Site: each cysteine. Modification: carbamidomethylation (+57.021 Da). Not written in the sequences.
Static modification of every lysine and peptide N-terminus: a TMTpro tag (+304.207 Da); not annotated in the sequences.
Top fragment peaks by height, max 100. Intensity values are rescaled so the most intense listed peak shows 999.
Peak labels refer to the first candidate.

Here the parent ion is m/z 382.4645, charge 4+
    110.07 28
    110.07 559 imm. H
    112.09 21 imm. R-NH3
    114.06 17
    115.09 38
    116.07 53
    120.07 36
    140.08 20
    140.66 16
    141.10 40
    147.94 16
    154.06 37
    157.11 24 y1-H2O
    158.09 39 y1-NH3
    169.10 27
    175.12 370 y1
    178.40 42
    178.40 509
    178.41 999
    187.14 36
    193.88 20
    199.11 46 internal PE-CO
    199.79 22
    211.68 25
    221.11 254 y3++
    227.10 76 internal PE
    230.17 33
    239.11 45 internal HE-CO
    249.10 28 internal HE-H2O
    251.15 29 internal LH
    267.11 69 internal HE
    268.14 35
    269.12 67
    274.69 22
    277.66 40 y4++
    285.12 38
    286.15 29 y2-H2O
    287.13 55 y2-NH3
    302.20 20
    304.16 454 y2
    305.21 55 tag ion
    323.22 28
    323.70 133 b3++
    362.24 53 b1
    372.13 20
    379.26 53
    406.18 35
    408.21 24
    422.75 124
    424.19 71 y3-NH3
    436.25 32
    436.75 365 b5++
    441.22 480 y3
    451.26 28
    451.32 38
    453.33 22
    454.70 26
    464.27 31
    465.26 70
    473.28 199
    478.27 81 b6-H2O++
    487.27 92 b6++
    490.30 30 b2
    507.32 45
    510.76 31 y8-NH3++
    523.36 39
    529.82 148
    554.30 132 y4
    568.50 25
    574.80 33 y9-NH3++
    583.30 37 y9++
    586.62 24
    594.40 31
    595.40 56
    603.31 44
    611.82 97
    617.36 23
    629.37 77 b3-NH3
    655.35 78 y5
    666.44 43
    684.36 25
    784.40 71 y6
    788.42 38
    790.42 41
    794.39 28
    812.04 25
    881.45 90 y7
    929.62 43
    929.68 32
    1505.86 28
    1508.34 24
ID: GQRPETLHER
Probability: 99%
Molecular formula: C58[13C]7H108N20[15N]2O20
Mass error: +0.2 ppm
Intensity explained: 52%
Species: Homo sapiens
Observed mass: 1525.829 Da
Order not shown by the fragments: none

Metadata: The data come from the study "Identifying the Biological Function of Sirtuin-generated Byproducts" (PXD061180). The sample was obtained from Homo sapiens. Cleaved with trypsin. Instrument and fragmentation method: Orbitrap Fusion Lumos, HCD.